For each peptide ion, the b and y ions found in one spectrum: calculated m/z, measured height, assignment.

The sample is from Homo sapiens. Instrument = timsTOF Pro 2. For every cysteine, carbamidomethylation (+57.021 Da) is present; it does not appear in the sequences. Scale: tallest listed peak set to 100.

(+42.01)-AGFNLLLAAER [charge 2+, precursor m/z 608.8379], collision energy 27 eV
add_peak(375.199, 100) "y3"
add_peak(446.236, 54) "y4"
add_peak(545.272, 55) "b5"
add_peak(559.320, 41) "y5"
add_peak(658.356, 25) "b6"
add_peak(672.404, 36) "y6"
add_peak(771.440, 42) "b7"
add_peak(1042.557, 44) "b10"

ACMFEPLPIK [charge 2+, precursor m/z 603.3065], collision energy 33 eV
add_peak(357.250, 68) "y3"
add_peak(363.116, 100) "b3"
add_peak(470.334, 93) "y4"
add_peak(567.386, 80) "y5"
add_peak(696.429, 81) "y6"
add_peak(843.497, 85) "y7"
add_peak(974.538, 58) "y8"

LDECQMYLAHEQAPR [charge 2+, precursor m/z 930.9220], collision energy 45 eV
add_peak(272.172, 57) "y2"
add_peak(343.209, 91) "y3"
add_peak(358.161, 17) "b3"
add_peak(471.267, 57) "y4"
add_peak(518.192, 75) "b4"
add_peak(600.310, 67) "y5"
add_peak(646.250, 31) "b5"
add_peak(737.369, 29) "y6"
add_peak(777.291, 100) "b6"
add_peak(808.406, 77) "y7"
add_peak(921.490, 27) "y8"
add_peak(940.354, 75) "b7"
add_peak(1084.553, 51) "y9"
add_peak(1215.594, 45) "y10"
add_peak(1261.534, 35) "b10"
add_peak(1343.652, 18) "y11"

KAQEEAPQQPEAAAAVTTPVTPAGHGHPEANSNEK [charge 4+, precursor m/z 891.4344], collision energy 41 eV
add_peak(457.241, 36) "b4"
add_peak(477.230, 26) "y4"
add_peak(654.315, 38) "b12 2+"
add_peak(657.320, 41) "b6"
add_peak(662.310, 29) "y6"
add_peak(689.833, 22) "b13 2+"
add_peak(871.416, 100) "y17 2+"
add_peak(888.406, 44) "y8"
add_peak(972.464, 26) "y19 2+"
add_peak(1010.490, 20) "b9"
add_peak(1021.998, 38) "y20 2+"
add_peak(1025.465, 48) "y9"

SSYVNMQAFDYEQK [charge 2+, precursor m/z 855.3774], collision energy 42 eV
add_peak(338.135, 40) "b3"
add_peak(437.203, 47) "b4"
add_peak(551.246, 77) "b5"
add_peak(567.277, 83) "y4"
add_peak(682.286, 40) "b6"
add_peak(682.304, 38) "y5"
add_peak(810.345, 42) "b7"
add_peak(829.373, 47) "y6"
add_peak(881.382, 41) "b8"
add_peak(900.410, 26) "y7"
add_peak(1028.451, 45) "b9"
add_peak(1028.468, 38) "y8"
add_peak(1159.509, 37) "y9"
add_peak(1273.552, 100) "y10"
add_peak(1372.620, 18) "y11"

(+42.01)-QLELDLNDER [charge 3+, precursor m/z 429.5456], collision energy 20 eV
add_peak(304.162, 33) "y2"
add_peak(323.661, 37) "y5 2+"
add_peak(533.231, 100) "y4"
add_peak(641.314, 35) "b5"
add_peak(646.315, 44) "y5"
add_peak(754.398, 23) "b6"

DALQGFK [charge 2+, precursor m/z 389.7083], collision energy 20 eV
add_peak(294.181, 37) "y2"
add_peak(300.155, 47) "b3"
add_peak(351.203, 51) "y3"
add_peak(428.214, 18) "b4"
add_peak(479.261, 60) "y4"
add_peak(592.345, 100) "y5"
add_peak(632.304, 23) "b6"
add_peak(663.382, 30) "y6"

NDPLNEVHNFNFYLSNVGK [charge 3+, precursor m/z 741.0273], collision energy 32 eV
add_peak(230.077, 50) "b2"
add_peak(327.130, 23) "b3"
add_peak(504.278, 48) "y5"
add_peak(590.773, 50) "b10 2+"
add_peak(617.362, 100) "y6"
add_peak(720.357, 43) "y12 2+"
add_peak(721.328, 44) "b12 2+"
add_peak(780.425, 39) "y7"
add_peak(782.368, 22) "b7"
add_peak(834.412, 58) "y14 2+"
add_peak(891.434, 51) "y15 2+"
add_peak(927.493, 65) "y8"
add_peak(996.502, 57) "y17 2+"
add_peak(1009.474, 55) "b17 2+"
add_peak(1054.016, 74) "y18 2+"
add_peak(1302.648, 23) "y11"
add_peak(1439.707, 38) "y12"

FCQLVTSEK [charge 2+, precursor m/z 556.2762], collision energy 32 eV
add_peak(308.106, 64) "b2"
add_peak(436.165, 100) "b3"
add_peak(464.235, 80) "y4"
add_peak(563.304, 52) "y5"
add_peak(676.388, 61) "y6"
add_peak(804.446, 76) "y7"
add_peak(964.477, 73) "y8"